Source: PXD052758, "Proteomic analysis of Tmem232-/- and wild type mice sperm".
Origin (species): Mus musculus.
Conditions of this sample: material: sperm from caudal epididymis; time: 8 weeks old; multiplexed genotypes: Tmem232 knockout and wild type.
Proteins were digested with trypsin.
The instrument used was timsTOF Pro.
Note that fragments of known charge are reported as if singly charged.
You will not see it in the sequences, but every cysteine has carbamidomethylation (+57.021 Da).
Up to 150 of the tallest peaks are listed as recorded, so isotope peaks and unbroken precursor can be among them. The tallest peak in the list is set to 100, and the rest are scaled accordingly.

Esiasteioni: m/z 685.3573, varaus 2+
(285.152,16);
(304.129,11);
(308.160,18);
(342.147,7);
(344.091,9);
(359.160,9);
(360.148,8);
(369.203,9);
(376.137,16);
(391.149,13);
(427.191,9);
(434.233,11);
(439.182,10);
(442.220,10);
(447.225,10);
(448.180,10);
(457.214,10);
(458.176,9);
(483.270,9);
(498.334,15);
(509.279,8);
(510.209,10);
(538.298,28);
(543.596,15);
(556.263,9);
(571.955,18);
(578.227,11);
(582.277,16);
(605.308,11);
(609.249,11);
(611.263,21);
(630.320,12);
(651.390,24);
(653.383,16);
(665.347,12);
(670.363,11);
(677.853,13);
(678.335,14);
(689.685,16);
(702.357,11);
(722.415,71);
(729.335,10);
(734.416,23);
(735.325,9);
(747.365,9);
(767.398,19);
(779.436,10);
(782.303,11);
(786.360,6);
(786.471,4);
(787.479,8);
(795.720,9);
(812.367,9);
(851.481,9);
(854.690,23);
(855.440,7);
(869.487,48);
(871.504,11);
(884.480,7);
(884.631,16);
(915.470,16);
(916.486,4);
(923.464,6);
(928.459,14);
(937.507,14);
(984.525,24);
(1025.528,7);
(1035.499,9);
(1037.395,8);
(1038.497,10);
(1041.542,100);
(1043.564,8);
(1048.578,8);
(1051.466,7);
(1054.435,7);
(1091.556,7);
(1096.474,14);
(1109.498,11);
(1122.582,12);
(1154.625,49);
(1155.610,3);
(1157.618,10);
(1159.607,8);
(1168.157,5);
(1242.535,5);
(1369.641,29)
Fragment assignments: 434.233 -> y3-NH3 | 447.225 -> internal DFAI | 538.298 -> y4 | 651.390 -> y5 | 722.415 -> y6 | 851.481 -> y7-H2O | 869.487 -> y7 | 984.525 -> y8 | 1041.542 -> y9 | 1154.625 -> y10
Plausible peptides:
1. TNLGDFAISLYR (0.99)
Modified residues: none
Elemental formula: C62H96N16O19
Mass error: -2.7 ppm
Cleavages seen: 7 of 11
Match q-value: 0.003
Cleavage: one end was not made by the enzyme
Stretches of unproven order: T1-N2, S9-R12